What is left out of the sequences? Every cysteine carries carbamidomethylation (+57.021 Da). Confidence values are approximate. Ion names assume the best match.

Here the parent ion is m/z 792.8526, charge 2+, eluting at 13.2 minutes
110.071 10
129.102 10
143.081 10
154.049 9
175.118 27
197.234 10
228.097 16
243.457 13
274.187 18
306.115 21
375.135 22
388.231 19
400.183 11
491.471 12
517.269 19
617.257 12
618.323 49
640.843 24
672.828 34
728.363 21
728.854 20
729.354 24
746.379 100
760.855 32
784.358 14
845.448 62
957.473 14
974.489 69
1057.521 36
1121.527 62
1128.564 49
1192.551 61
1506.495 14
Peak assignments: 175.118 = y1, 274.187 = y2, 388.231 = y3, 517.269 = y4, 618.323 = y5, 746.379 = y6, 845.448 = y7, 974.489 = y8, 1121.527 = y9, 1192.551 = y10, 728.363 = y6-18, 729.354 = y6-17, 957.473 = y8-17, 1057.521 = y9-64, 1128.564 = y10-64, 228.097 = b3-18, 375.135 = b4-18, 400.183 = b5-64, 760.855 = precursor-64^2
Sequence: SASM(ox)AM(ox)EVQTENVR [99%]
Molecular formula: C61H105N19O26S2
Theoretical neutral mass: 1583.6920 Da
Mass error: -0.8 ppm
Explained intensity: 77%
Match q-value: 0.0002
Neutral mass: 1583.691 Da
Residues whose order the peaks leave open: S1-M4

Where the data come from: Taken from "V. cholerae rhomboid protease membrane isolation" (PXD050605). Taxonomy: Vibrio cholerae O1 biovar El Tor str. N16961. Recorded for this sample: strain: N16961; material: membrane fraction; fraction: gel band 10. Digested with trypsin. Instrument = Orbitrap Fusion Lumos.